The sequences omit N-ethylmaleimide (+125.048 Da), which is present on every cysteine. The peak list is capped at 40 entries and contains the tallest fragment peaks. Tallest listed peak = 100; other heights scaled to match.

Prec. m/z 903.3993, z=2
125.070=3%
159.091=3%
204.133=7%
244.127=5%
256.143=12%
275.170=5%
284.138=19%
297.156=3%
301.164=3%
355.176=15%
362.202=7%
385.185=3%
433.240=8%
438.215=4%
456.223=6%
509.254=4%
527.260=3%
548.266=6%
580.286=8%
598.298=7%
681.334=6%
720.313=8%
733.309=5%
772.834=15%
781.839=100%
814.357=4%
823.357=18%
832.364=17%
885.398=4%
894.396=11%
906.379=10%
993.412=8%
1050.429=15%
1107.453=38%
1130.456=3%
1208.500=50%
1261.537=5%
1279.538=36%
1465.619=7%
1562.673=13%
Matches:
* AATPWATGGSGEGDDASAGK	almost certain, 99%
Modifications: none
Molecular formula: C74H112N22O31
Theoretical neutral mass: 1804.7864 Da
Precursor neutral mass: 1804.784 Da
Peak labels:
781.839 y17 2+
1208.500 y14
1107.453 y13
1279.538 y15
284.138 int PW
823.357 y18-H2O 2+
832.364 y18 2+
772.834 y17-H2O 2+
355.176 int PWA
1050.429 y12
1562.673 y17
256.143 int PW-CO
894.396 p-H2O 2+
906.379 y10
720.313 y8
993.412 y11
433.240 y5
580.286 b6-H2O
362.202 y4
204.133 y2
1465.619 y16
598.298 b6
456.223 int ATPW
681.334 b7-H2O
548.266 y6
1261.537 y15-H2O
733.309 y16 2+
244.127 b3
275.170 y3
509.254 b5-H2O
385.185 int TPW
527.260 b5
159.091 immonium W
125.070 b2-H2O

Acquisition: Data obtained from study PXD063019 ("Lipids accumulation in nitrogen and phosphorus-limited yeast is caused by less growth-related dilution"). Species listed for the study: Yarrowia lipolytica and Rhodotorula toruloides. Experimental condition: strain: IFO0880; material: cells; method: label-free data-dependent acquisition, Orbitrap Fusion Lumos. The digestion used trypsin. Fragmentation was carried out by HCD.